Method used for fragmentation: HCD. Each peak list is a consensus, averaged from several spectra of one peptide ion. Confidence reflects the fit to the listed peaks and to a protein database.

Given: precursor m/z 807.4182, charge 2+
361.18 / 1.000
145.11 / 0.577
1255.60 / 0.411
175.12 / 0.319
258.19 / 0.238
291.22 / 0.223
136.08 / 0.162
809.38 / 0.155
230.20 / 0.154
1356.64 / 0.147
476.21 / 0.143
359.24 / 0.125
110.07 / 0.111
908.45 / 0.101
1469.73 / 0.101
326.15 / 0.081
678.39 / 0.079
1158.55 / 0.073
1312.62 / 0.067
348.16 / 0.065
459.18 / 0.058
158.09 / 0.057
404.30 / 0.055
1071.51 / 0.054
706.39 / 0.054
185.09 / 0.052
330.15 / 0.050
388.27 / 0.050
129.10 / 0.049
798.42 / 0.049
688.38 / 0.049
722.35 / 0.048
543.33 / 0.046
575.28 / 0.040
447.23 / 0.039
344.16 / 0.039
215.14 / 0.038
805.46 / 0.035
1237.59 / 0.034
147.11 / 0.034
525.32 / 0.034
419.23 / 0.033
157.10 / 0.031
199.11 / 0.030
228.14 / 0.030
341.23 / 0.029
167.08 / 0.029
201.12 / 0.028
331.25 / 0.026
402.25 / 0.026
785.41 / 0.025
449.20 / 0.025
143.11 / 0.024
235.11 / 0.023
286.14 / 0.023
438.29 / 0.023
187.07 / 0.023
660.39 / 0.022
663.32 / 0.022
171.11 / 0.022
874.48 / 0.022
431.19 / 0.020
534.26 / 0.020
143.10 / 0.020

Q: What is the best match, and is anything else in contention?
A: (+144.10)-ITPSYVSFVDGER (near certain)

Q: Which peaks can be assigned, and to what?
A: 175.12 = y1, 361.18 = y3, 476.21 = y4, 575.28 = y5, 722.35 = y6, 809.38 = y7, 908.45 = y8, 1071.51 = y9, 1158.55 = y10, 1255.60 = y11, 1356.64 = y12, 258.19 = b1, 359.24 = b2, 543.33 = b4, 706.39 = b5, 805.46 = b6, 158.09 = y1-NH3, 344.16 = y3-NH3, 459.18 = y4-NH3, 1237.59 = y11-H2O, 341.23 = b2-H2O, 438.29 = b3-H2O, 525.32 = b4-H2O, 688.38 = b5-H2O, 874.48 = b7-H2O, 230.20 = a1, 331.25 = a2, 678.39 = a5, 798.42 = prec-H2O 2+, 157.10 = int(PS-CO), 167.08 = int(PS-H2O), 171.11 = int(TP-CO), 185.09 = int(PS), 187.07 = int(GE), 199.11 = int(TP), 235.11 = int(SF), 286.14 = int(TPS), 330.15 = int(PSY-H2O), 348.16 = int(PSY), 447.23 = int(PSYV), 449.20 = int(TPSY), 534.26 = int(PSYVS), 136.08 = Imm-Y, 145.11 = intact tag

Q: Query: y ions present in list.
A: y1, y3, y4, y5, y6, y7, y8, y9, y10, y11 and y12.

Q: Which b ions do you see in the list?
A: b1, b2, b4, b5 and b6.